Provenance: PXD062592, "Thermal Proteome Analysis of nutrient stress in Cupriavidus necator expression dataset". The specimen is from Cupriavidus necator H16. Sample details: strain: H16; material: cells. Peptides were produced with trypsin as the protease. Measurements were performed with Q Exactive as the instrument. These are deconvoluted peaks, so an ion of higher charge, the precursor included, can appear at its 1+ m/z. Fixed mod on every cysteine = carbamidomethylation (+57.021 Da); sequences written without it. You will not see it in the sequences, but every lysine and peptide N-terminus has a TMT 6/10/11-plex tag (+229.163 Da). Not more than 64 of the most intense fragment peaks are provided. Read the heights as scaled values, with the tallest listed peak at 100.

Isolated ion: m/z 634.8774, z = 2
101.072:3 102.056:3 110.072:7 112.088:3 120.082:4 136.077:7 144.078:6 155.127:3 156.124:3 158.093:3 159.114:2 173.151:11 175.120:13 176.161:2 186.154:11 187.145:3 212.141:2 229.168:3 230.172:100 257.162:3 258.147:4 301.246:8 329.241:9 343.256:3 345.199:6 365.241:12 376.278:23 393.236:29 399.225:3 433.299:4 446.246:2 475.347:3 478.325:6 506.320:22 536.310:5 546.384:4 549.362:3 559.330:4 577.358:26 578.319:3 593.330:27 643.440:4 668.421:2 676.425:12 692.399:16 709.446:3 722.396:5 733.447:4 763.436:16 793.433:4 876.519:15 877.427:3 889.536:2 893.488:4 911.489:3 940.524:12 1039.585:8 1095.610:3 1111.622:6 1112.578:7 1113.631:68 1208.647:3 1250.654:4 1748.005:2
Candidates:
* YLAVGCK - confident
PTMs: only the fixed ones | Theoretical neutral mass: 1267.7364 Da | Bond coverage: 6 of 6 | Protein's organism: Cupriavidus necator | Stretches of unproven order: none
Identified fragments: y1 376.278, y2 536.310, y3 593.330, y4 692.399, y5 763.436, y6 876.519, b1 393.236, b2 506.320, b3 577.358, b4 676.425, b5 733.447, a1 365.241, a2 478.325, a3 549.362, immonium Y 136.077, whole tag 230.172